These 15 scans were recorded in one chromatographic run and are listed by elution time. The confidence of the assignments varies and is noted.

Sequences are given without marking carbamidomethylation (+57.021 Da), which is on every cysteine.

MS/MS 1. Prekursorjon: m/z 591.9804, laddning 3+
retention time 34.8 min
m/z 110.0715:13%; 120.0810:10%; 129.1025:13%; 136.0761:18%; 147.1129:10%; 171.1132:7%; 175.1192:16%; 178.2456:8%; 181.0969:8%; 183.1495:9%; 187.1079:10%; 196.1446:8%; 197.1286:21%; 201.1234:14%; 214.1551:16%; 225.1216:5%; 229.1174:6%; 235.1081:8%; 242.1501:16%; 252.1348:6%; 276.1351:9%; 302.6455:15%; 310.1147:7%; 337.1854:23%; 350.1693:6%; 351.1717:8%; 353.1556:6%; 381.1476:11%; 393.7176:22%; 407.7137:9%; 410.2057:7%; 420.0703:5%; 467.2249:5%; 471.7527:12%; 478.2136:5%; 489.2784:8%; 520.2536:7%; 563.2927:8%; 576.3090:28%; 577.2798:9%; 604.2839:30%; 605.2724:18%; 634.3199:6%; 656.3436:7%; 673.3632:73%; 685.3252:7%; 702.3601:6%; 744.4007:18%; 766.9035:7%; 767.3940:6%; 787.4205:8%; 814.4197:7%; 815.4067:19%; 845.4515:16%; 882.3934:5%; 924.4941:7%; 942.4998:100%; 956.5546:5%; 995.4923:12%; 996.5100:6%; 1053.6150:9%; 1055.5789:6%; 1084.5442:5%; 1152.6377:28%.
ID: QLAN[Deamidated]GHPLPTAPSQVSR, probability 85%
PTMs: deamidation on N4
Theoretical neutral mass: 1772.9169 Da
Matched intensity: 63%
Cleavages seen: 10 of 16
Stretches of unproven order: Q1-L2, A3-H6, Q14-S16
Peaks accounted for:
110.0715 → Imm-H
175.1192 → y1
187.1079 → int(VS)
214.1551 → a2
225.1216 → b2-NH3
242.1501 → b2
302.6455 → b6-H2O++
310.1147 → int(N[Deamidated]GH)
337.1854 → y6++
351.1717 → b7-H2O++
407.7137 → b8-H2O++
410.2057 → b4-H2O
467.2249 → b5-H2O
471.7527 → y9++
489.2784 → y4
576.3090 → y5
604.2839 → b6-H2O
605.2724 → b6-NH3
634.3199 → b13-H2O++
673.3632 → y6
744.4007 → y7
814.4197 → b8-H2O
815.4067 → b8-NH3
845.4515 → y8
924.4941 → y9-H2O
942.4998 → y9
1055.5789 → y10
1084.5442 → b11-NH3
1152.6377 → y11

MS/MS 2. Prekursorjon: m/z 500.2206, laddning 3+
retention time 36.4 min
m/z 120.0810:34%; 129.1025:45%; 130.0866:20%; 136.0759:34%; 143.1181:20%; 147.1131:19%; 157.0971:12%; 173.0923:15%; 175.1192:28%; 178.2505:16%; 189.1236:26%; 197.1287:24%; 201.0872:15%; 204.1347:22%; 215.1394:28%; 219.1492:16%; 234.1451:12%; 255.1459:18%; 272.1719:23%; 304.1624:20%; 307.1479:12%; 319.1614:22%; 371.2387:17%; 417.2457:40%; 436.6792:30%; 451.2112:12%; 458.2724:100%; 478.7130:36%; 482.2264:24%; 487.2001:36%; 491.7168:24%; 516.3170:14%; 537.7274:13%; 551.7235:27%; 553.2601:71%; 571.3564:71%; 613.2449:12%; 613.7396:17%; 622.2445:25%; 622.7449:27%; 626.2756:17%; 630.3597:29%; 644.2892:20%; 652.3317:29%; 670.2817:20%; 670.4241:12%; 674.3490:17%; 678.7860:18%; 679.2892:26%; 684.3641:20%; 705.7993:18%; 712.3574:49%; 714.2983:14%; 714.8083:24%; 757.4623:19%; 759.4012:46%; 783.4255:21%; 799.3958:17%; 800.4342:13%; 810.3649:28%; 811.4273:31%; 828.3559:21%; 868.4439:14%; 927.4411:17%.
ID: AAIIYSNSDEYSK with a potassium ion in place of a proton (+37.956 Da); the site is not settled, probability 40%
Peaks accounted for:
129.1025 → y1-H2O
130.0866 → y1-NH3
136.0759 → Imm-Y
147.1131 → y1
234.1451 → y2
613.2449 → y10-H2O++
613.7396 → y10-NH3++
622.2445 → y10++
622.7449 → y10++ isotope
670.2817 → y11-NH3++
678.7860 → y11++
679.2892 → y11++ isotope
705.7993 → y12-NH3++
714.2983 → y12++

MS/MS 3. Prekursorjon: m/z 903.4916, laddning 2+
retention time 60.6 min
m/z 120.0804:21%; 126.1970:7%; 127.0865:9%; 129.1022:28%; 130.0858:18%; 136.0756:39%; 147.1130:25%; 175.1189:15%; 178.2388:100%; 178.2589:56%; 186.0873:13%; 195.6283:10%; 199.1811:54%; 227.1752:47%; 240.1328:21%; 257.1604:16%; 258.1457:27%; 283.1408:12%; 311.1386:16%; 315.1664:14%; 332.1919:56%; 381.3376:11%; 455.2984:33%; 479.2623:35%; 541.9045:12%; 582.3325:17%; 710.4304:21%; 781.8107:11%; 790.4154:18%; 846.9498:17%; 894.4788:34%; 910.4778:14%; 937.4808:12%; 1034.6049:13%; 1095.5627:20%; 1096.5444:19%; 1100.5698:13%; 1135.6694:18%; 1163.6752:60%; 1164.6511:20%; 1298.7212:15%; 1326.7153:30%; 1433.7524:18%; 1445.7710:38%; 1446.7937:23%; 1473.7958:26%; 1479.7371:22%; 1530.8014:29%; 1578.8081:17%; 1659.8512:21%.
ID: IIVNNRPLNEYFGQK selected as M+1, probability 99%
PTMs: none
Theoretical neutral mass: 1803.9632 Da
Matched intensity: 53%
Cleavages seen: 9 of 14
Stretches of unproven order: N4-R6, P7-N9
Peaks accounted for:
120.0804 → Imm-F
129.1022 → y1-H2O
130.0858 → y1-NH3
136.0756 → Imm-Y
147.1130 → y1
186.0873 → int(GQ)
199.1811 → a2
227.1752 → b2
257.1604 → y2-H2O
258.1457 → y2-NH3
311.1386 → int(YF)
315.1664 → y3-NH3
332.1919 → y3
479.2623 → y4
582.3325 → b10++
710.4304 → b6
894.4788 → p-NH3++
1034.6049 → b9
1095.5627 → y9
1298.7212 → a11
1326.7153 → b11
1473.7958 → b12
1479.7371 → y12
1530.8014 → b13
1578.8081 → y13

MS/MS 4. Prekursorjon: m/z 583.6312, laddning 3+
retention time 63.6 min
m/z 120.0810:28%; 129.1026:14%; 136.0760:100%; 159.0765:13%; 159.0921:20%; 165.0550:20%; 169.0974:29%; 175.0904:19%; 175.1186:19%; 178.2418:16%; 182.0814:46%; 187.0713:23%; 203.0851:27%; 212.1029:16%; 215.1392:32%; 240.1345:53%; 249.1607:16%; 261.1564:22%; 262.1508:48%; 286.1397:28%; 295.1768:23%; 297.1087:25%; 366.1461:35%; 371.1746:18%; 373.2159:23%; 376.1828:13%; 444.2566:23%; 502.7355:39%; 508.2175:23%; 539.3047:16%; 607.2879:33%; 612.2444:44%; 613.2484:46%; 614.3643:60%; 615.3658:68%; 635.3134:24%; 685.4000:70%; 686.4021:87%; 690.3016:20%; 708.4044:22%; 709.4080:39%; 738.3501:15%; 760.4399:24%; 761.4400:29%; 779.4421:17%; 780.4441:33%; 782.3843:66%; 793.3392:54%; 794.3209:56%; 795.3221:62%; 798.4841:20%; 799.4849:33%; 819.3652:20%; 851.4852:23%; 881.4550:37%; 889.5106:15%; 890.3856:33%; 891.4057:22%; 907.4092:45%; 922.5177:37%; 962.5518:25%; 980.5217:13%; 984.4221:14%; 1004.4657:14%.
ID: VTTNSALAVAEWQDNK selected as M+2, probability 55%
Peaks accounted for:
129.1026 → y1-H2O
159.0921 → Imm-W
261.1564 → y2
376.1828 → y3
819.3652 → y6
890.3856 → y7

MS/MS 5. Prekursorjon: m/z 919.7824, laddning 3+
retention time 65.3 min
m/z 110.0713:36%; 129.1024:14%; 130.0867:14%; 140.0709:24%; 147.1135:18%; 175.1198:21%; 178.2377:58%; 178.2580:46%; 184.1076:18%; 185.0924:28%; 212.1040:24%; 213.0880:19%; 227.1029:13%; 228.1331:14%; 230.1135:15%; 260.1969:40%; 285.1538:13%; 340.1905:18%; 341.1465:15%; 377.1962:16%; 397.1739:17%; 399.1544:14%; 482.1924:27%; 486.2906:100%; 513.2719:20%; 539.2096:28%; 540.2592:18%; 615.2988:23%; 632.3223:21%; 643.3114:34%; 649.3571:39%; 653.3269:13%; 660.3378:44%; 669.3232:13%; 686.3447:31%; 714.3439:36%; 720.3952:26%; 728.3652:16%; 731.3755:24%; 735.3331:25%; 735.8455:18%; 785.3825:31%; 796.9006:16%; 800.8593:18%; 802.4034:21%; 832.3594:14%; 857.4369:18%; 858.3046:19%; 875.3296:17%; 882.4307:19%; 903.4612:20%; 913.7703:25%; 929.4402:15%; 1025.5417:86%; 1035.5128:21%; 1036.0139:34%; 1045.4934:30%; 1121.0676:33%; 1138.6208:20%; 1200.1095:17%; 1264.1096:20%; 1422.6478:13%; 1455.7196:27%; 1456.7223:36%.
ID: QTEGTGINVYTHGEMLPAHAYPELK selected as M+1, probability 85%
PTMs: none
Theoretical neutral mass: 2755.3276 Da
Matched intensity: 56%
Cleavages seen: 12 of 24
Stretches of unproven order: Q1-T2, E3-I7, N8-T11, G13-M15, P17-A18, P22-E23
Peaks accounted for:
110.0713 → Imm-H
129.1024 → y1-H2O
130.0867 → y1-NH3
147.1135 → y1
212.1040 → b2-H2O
213.0880 → b2-NH3
227.1029 → int(PE)
228.1331 → int(IN)
230.1135 → b2
260.1969 → y2
285.1538 → int(GIN)
341.1465 → b3-H2O
377.1962 → int(PAHA)
399.1544 → b4-NH3
486.2906 → y4
513.2719 → y9++
540.2592 → int(PAHAY)
632.3223 → y5-NH3
649.3571 → y5
669.3232 → b7-H2O
720.3952 → y6
728.3652 → y13++
735.3331 → b14-H2O++
796.9006 → y14++
800.8593 → b15-H2O++
857.4369 → y7
882.4307 → b9-H2O
913.7703 → p-NH3+++
1025.5417 → y9
1035.5128 → y18++
1036.0139 → y18++ isotope
1045.4934 → b10-H2O
1138.6208 → y10
1264.1096 → y23++
1455.7196 → y13
1456.7223 → y13 isotope

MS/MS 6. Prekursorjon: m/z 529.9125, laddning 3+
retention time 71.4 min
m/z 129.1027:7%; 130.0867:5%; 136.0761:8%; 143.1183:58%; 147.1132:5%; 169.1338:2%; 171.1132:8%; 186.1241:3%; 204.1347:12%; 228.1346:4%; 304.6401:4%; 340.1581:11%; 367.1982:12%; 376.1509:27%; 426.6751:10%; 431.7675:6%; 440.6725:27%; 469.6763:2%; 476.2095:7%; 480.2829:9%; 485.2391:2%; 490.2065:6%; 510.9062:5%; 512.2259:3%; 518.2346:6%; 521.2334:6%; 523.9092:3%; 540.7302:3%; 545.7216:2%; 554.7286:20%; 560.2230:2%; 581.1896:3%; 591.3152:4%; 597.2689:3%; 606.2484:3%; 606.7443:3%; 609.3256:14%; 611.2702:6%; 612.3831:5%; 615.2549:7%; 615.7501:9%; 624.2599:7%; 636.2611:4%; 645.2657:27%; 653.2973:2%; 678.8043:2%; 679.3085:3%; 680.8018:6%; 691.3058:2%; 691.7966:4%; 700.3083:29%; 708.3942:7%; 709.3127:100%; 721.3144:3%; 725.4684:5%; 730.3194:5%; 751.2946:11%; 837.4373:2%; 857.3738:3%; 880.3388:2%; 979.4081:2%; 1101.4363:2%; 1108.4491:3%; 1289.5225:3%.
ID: GLGIQEDEVELYGK and a calcium ion in place of two protons (+37.947 Da), position not fixed by the fragments, probability 90%
Peaks accounted for:
129.1027 → y1-H2O
130.0867 → y1-NH3
136.0761 → Imm-Y
143.1183 → a2
147.1132 → y1
171.1132 → b2
186.1241 → y2-H2O
204.1347 → y2
228.1346 → b3
367.1982 → y3
480.2829 → y4
510.9062 → y13+++
523.9092 → p-H2O+++
591.3152 → y5-H2O
609.3256 → y5
615.2549 → y10-H2O++
615.7501 → y10-NH3++
624.2599 → y10++
680.8018 → y11++
700.3083 → y12-H2O++
708.3942 → y6
709.3127 → y12++
751.2946 → b7
837.4373 → y7
880.3388 → b8
979.4081 → b9
1101.4363 → y9-H2O
1108.4491 → b10

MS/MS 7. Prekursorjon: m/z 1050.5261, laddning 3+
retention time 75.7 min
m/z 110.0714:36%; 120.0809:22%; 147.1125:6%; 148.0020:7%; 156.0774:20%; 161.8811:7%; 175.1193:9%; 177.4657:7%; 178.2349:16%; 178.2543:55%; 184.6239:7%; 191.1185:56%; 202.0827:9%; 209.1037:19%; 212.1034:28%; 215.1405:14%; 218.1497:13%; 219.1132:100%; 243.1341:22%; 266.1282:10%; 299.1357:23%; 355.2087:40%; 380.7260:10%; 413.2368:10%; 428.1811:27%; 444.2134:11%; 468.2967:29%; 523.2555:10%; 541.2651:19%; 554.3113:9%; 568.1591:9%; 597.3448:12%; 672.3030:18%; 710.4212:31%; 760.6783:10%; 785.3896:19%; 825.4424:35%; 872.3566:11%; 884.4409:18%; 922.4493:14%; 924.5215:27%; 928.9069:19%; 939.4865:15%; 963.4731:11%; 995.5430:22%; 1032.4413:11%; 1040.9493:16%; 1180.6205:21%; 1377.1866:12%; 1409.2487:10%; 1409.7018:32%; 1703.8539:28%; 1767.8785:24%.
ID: FALPNSEIMIHQPM[Oxidation]GGTQGQAVDIEIHAK selected as M+1, probability 85%
PTMs: oxidation on M14
Theoretical neutral mass: 3147.5481 Da
Matched intensity: 63%
Cleavages seen: 12 of 28
Stretches of unproven order: F1-A2, L3-Q12, P13-Q18, G19-Q20
Peaks accounted for:
110.0714 → Imm-H
120.0809 → Imm-F
147.1125 → y1
191.1185 → a2
202.0827 → int(NS)
209.1037 → int(HA)
212.1034 → int(PN)
215.1405 → int(EI-CO)
218.1497 → y2
219.1132 → b2
243.1341 → int(EI)
299.1357 → int(PNS)
355.2087 → y3
428.1811 → int(PNSE)
444.2134 → int(NSEI)
468.2967 → y4
541.2651 → int(PNSEI)
597.3448 → y5
672.3030 → int(PNSEIM)
710.4212 → y6
825.4424 → y7
884.4409 → y17++
924.5215 → y8
995.5430 → y9
1180.6205 → y11
1767.8785 → y17

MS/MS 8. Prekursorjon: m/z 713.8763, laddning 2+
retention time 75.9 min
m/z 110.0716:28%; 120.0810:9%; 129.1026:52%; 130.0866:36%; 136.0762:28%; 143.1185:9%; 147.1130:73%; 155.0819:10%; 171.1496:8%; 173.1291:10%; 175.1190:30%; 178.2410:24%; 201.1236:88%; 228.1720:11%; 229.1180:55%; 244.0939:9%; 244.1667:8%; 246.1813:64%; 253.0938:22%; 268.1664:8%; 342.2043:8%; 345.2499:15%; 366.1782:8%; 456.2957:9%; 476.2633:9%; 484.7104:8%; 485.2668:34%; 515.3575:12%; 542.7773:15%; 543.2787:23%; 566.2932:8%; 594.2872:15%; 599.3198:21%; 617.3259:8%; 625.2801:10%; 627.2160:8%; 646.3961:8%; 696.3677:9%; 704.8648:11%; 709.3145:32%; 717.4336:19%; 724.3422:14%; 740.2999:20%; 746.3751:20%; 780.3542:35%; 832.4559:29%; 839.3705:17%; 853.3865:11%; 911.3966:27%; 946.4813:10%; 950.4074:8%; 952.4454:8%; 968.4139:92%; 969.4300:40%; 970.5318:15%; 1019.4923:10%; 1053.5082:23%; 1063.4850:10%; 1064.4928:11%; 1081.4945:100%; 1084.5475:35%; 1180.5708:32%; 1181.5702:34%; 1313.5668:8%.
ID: DLLDHDAMGLVVK selected as M+1, probability 99%
PTMs: none
Theoretical neutral mass: 1424.7334 Da
Matched intensity: 75%
Cleavages seen: 11 of 12
Stretches of unproven order: D1-L2
Peaks accounted for:
110.0716 → Imm-H
129.1026 → y1-H2O
130.0866 → y1-NH3
147.1130 → y1
201.1236 → a2
228.1720 → y2-H2O
229.1180 → b2
246.1813 → y2
253.0938 → int(DH)
342.2043 → b3
345.2499 → y3
366.1782 → int(LDH)
476.2633 → y9-H2O++
484.7104 → b9++
485.2668 → y9++
515.3575 → y5
542.7773 → y10++
543.2787 → y10++ isotope
566.2932 → a5
594.2872 → b5
599.3198 → y11++
646.3961 → y6
704.8648 → p-NH3++
709.3145 → b6
717.4336 → y7
780.3542 → b7
832.4559 → y8
911.3966 → b8
950.4074 → b9-H2O
968.4139 → b9
1053.5082 → a10
1063.4850 → b10-H2O
1064.4928 → b10-H2O isotope
1081.4945 → b10
1084.5475 → y10
1180.5708 → b11
1181.5702 → b11 isotope

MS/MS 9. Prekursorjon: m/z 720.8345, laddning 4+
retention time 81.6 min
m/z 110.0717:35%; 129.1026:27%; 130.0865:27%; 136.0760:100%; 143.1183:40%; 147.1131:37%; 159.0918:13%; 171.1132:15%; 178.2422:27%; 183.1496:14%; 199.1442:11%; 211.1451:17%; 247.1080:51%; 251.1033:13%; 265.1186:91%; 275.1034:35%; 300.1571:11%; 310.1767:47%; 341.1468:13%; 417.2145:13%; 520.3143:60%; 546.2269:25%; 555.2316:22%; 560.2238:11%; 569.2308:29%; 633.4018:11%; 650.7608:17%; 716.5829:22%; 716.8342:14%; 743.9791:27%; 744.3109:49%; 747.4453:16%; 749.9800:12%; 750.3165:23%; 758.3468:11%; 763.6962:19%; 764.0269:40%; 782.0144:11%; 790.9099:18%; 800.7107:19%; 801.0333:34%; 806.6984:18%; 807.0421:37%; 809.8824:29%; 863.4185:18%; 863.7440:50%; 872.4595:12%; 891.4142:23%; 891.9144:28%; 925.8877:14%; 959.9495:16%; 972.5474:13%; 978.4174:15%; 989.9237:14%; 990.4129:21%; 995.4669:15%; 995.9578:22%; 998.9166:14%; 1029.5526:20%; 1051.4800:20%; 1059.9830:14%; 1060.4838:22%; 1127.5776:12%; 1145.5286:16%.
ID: unidentified

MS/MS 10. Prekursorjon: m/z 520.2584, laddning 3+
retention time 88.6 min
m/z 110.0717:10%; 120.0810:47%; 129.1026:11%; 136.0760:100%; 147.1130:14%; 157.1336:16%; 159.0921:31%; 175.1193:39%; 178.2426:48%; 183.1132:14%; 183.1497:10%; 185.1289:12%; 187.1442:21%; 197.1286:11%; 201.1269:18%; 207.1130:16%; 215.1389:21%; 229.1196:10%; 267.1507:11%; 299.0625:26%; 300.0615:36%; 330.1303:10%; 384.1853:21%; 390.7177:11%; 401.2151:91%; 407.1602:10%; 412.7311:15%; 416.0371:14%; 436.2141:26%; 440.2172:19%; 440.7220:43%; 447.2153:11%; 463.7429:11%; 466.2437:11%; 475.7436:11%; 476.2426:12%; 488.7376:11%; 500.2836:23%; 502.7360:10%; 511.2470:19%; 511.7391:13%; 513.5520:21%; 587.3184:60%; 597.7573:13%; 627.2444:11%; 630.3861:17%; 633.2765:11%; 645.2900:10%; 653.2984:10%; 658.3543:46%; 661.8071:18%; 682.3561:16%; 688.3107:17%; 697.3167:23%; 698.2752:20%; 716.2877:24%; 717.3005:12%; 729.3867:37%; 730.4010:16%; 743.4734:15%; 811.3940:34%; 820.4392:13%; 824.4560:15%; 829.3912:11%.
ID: EAWEEALAASVPER selected as M+1, probability 99%
PTMs: none
Theoretical neutral mass: 1556.7471 Da
Matched intensity: 32%
Cleavages seen: 7 of 13
Stretches of unproven order: E1-A6, P12-E13
Peaks accounted for:
159.0921 → Imm-W
175.1193 → y1
330.1303 → int(EEA)
384.1853 → y3-NH3
401.2151 → y3
412.7311 → y8-H2O++
500.2836 → y4
587.3184 → y5
627.2444 → b5-H2O
658.3543 → y6
698.2752 → b6-H2O
716.2877 → b6
729.3867 → y7
824.4560 → y8-H2O

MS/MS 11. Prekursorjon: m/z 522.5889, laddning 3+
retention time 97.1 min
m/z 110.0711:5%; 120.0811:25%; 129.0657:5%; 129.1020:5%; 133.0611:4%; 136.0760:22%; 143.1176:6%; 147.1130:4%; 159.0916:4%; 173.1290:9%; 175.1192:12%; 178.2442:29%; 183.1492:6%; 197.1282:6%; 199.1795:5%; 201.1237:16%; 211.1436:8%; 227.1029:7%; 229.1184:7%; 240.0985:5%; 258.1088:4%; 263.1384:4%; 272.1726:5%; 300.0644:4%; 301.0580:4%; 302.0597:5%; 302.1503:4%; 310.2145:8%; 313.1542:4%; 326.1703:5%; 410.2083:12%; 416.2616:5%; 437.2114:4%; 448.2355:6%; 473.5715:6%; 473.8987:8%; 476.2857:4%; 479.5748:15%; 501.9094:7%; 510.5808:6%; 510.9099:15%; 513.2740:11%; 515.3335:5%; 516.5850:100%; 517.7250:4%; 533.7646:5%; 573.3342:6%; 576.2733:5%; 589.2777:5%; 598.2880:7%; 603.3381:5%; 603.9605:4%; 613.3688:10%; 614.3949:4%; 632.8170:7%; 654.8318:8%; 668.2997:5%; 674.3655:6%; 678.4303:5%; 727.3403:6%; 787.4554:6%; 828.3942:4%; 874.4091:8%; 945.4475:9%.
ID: EQLEEVLNSLTPR + a calcium ion in place of two protons (+37.947 Da) (site open), probability 35%
Peaks accounted for:
175.1192 → y1
240.0985 → b2-H2O
258.1088 → b2
272.1726 → y2
479.5748 → y12+++
516.5850 → p-H2O+++
533.7646 → y9++
573.3342 → y5
589.2777 → y10-H2O++
598.2880 → y10++
654.8318 → y11++

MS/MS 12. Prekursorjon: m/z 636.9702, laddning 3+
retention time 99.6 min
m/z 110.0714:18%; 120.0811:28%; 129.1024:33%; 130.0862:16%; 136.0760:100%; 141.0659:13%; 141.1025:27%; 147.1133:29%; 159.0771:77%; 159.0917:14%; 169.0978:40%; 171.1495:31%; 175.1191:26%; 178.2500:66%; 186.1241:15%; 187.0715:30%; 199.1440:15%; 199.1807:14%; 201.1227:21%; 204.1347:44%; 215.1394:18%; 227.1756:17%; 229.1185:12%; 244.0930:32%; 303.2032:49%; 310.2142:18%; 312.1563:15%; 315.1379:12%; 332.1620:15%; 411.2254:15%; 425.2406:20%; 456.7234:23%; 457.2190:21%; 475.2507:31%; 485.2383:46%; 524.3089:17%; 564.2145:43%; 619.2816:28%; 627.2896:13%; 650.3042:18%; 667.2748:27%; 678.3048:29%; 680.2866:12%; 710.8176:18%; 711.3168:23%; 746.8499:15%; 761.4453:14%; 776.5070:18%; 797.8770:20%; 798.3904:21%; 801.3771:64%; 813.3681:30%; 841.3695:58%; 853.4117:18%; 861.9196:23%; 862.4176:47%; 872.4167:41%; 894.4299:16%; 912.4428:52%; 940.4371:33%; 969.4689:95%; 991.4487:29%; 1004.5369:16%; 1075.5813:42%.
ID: DAGADLIYVPAYYGDVGK and a sodium ion in place of a proton (+21.982 Da), position not fixed by the fragments, probability 90%
Peaks accounted for:
129.1024 → y1-H2O
130.0862 → y1-NH3
136.0760 → Imm-Y
141.1025 → int(PA-CO)
147.1133 → y1
159.0771 → a2
169.0978 → int(PA)
186.1241 → y2-H2O
187.0715 → b2
199.1807 → int(LI-CO)
204.1347 → y2
227.1756 → int(LI)
244.0930 → b3
303.2032 → y3
332.1620 → int(PAY)
475.2507 → y5
485.2383 → y9++
667.2748 → int(PAYYGD)
678.3048 → b7
801.3771 → y7
841.3695 → b8
853.4117 → y16-NH3++
861.9196 → y16++
862.4176 → y16++ isotope
872.4167 → y8
912.4428 → a9
940.4371 → b9
969.4689 → y9

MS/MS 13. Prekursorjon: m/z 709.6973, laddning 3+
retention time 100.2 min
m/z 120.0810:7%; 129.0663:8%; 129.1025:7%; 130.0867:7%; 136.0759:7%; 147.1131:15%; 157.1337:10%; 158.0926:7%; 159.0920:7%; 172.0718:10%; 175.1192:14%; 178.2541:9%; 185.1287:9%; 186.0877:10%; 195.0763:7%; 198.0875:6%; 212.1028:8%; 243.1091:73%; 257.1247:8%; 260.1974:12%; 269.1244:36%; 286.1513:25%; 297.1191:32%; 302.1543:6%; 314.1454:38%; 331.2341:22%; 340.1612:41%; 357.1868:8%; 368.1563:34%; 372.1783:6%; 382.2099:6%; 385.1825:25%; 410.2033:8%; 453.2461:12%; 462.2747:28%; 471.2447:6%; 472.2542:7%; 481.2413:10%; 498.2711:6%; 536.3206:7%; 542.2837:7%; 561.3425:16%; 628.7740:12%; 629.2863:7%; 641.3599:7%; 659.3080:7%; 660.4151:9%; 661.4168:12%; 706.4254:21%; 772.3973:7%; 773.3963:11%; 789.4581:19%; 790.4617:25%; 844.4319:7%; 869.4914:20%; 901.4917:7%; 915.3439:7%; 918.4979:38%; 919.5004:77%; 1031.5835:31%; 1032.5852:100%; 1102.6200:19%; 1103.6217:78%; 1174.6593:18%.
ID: NPAFADQQTGNLYGITIFR selected as M+1, probability 80%
Peaks accounted for:
120.0810 → Imm-F
136.0759 → Imm-Y
158.0926 → y1-NH3
175.1192 → y1
195.0763 → b2-NH3
212.1028 → b2
536.3206 → y4
706.4254 → y6
869.4914 → y7

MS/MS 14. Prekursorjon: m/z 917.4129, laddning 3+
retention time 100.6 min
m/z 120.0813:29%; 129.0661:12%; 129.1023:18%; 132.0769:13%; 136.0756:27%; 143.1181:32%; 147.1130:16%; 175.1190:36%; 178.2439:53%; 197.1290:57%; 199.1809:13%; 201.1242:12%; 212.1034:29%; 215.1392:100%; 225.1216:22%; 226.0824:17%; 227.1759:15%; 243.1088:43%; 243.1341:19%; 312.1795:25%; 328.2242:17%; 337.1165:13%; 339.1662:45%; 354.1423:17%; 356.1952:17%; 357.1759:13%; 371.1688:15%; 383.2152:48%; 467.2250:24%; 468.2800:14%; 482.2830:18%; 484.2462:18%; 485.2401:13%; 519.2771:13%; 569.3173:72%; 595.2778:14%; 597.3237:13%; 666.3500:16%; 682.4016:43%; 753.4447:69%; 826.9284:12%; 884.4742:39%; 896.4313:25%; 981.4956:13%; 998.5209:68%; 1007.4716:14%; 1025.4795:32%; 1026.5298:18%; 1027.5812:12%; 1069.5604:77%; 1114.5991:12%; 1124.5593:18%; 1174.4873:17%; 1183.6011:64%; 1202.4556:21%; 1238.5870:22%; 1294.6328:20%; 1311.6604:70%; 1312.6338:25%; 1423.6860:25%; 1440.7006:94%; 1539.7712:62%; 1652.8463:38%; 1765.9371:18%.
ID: GLSNSADDCIFPNVNVETEFGSEVK with a sodium ion in place of a proton (+21.982 Da); the site is not settled, probability 40%
Peaks accounted for:
120.0813 → Imm-F
129.1023 → y1-H2O
143.1181 → a2
147.1130 → y1
519.2771 → y5
666.3500 → y6
896.4313 → y8
1007.4716 → y9-H2O
1025.4795 → y9
1124.5593 → y10
1174.4873 → a11
1202.4556 → b11
1238.5870 → y11

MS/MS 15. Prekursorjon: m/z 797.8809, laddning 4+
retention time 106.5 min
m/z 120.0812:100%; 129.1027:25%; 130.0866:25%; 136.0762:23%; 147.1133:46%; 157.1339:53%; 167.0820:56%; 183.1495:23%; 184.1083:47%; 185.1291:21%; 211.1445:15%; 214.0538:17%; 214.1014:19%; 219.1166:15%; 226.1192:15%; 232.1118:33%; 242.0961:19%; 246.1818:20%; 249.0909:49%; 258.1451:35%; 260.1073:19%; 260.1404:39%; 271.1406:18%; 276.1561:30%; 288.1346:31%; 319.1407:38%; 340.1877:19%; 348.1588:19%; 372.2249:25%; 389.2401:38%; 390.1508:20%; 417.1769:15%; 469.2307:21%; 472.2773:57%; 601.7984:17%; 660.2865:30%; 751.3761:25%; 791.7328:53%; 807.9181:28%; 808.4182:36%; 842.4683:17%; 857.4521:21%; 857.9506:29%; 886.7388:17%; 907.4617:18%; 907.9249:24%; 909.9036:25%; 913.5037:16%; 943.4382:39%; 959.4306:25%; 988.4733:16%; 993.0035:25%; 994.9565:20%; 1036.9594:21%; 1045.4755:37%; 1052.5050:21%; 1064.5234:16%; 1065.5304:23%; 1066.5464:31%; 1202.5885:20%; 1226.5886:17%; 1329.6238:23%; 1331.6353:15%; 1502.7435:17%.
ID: ALTM[Oxidation]VPLEEVTAVEEANYNFAEQLPEVK with a calcium ion in place of two protons (+37.947 Da) (unlocalised), probability 40%
Peaks accounted for:
120.0812 → Imm-F
129.1027 → y1-H2O
130.0866 → y1-NH3
136.0762 → Imm-Y
147.1133 → y1
157.1339 → a2
185.1291 → b2
246.1818 → y2
340.1877 → int(PLE)
348.1588 → int(TM[Oxidation]V)
469.2307 → int(PLEE)
472.2773 → y4
842.4683 → y7
909.9036 → y15++
913.5037 → y8
959.4306 → y16++
994.9565 → y17++
1036.9594 → y18-NH3++
1045.4755 → y18++

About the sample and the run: Derived from Moorella thermoacetica ATCC 39073. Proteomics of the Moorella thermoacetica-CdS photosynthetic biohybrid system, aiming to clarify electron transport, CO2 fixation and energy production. Sample conditions: strain: ATCC 39073. Proteins were proteolysed with trypsin. Instrument = Orbitrap Fusion Lumos; fragmentation = HCD.